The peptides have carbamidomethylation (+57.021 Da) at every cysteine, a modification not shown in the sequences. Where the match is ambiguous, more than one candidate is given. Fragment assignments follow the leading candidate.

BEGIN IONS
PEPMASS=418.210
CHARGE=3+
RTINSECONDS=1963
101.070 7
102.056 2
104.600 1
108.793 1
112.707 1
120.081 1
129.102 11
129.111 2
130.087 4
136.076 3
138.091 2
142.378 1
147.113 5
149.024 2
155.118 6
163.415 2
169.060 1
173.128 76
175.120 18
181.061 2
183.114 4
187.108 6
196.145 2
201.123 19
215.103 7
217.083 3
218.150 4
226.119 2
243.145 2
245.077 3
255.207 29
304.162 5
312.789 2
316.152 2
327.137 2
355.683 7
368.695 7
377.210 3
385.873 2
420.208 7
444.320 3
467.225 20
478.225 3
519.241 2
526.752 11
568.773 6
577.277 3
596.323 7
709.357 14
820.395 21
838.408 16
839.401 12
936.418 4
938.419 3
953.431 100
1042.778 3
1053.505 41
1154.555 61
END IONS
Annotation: 175.12 -> y1 | 304.16 -> y2 | 467.23 -> y3 | 709.36 -> y5 | 838.41 -> y6 | 953.43 -> y7 | 526.75 -> y8++ | 577.28 -> y9++ | 201.12 -> b2 | 820.40 -> y6-H2O | 183.11 -> b2-H2O | 173.13 -> a2 | 187.11 -> internal-VD-CO | 215.10 -> internal-VD | 217.08 -> internal-DE-CO | 243.15 -> internal-NK | 245.08 -> internal-DE | 316.15 -> internal-TVD | 102.06 -> E immonium | 136.08 -> Y immonium
Likeliest peptide: VTVDENKYER [very strong]
Chemical formula: C53H85N15O20
Monoisotopic mass: 1251.6095 Da
Explained intensity: 56%
Bond coverage: 8 of 9
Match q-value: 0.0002
Organism: Drosophila melanogaster
Precursor neutral mass: 1251.608 Da
Order not fixed by the main ion series: N6-K7

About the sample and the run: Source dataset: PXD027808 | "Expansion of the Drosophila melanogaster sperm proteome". Species sampled: Drosophila melanogaster. Proteomic analysis of sperm isolated from seminal vesicles of Drosophila melanogaster males to expand the sperm proteome. Sperm came from 7-day-old virgin and mated males, about 300 males pooled per replicate, with two biological replicates per condition planned. Sample details: strain: w1118; material: sperm from seminal vesicles; time: 7 days old; medium: cornmeal medium. The digest was prepared with trypsin. Recorded on Q Exactive.